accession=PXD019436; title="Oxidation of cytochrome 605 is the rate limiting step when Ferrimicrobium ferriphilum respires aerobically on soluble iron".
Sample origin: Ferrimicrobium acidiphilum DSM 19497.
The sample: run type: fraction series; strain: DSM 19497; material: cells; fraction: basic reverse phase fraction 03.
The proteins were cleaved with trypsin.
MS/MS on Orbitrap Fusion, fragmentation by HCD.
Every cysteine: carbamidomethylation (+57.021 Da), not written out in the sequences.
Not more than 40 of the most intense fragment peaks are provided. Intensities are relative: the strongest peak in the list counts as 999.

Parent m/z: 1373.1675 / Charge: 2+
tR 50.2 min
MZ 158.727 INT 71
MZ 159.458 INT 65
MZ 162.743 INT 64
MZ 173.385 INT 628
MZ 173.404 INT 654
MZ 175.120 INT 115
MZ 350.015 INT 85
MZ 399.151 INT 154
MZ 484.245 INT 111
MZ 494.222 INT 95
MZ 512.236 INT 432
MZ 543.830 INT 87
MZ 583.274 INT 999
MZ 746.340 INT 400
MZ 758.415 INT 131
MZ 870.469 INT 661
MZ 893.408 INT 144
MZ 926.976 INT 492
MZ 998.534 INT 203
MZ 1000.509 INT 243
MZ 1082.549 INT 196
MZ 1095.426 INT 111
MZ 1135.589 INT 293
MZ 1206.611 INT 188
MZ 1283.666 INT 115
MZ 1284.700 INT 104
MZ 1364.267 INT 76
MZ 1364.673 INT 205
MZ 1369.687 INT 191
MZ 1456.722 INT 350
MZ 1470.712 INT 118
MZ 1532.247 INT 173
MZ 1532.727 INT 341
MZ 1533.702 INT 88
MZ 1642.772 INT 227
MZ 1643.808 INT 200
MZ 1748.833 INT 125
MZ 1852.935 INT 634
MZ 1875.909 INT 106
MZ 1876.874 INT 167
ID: [Gln->pyro-Glu]-QASELAYFPLWSYAHQPAVELADR (high, 99%)
Matched intensity: 60% | Backbone bonds with an ion: 12 of 23 | Observed mass: 2744.320 Da | Stretches of unproven order: Q1-E4, P9-W11, P17-D23
Assignments: 175.120 y1, 399.151 b4, 484.245 a5, 494.222 b5-H2O, 512.236 b5, 583.274 b6, 746.340 b7, 870.469 y8, 893.408 b8, 926.976 y16++, 998.534 y9, 1000.509 y17++, 1135.589 y10, 1206.611 y11, 1364.673 precursor-NH3++, 1369.687 y12, 1456.722 y13, 1852.935 y16